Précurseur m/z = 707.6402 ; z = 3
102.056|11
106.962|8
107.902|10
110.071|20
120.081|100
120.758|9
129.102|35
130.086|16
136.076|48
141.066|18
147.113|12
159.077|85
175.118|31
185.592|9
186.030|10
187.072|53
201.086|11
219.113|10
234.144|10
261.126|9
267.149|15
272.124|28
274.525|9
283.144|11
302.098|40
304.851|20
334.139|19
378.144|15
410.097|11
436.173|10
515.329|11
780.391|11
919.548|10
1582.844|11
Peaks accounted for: {"y1": 147.11, "y2": 234.14, "b2": 187.07, "b3": 302.10, "y1-H2O": 129.10, "y1-NH3": 130.09, "a2": 159.08, "AF internal": 219.11, "DAF internal": 334.14, "imm H": 110.07, "imm F": 120.08, "imm Y": 136.08}
Best match: DADAFFYMTYYQHSFSK, probability 0.90
PTMs: none | Chemical formula: C100H129N21O29S | Explained intensity: 61% | Bonds covered: 4 of 16 | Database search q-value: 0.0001 | From protein: Dynamin-like protein A (dynA, P54159) | Taxon: Bacillus subtilis | Residues the ladder does not order: D1-A2, A4-F15

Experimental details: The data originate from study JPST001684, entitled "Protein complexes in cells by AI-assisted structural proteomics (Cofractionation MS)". Species sampled: Bacillus subtilis subsp. subtilis str. 168. The sample: strain: 168. For digestion, trypsin was used. Mass spectrometer used: Q Exactive.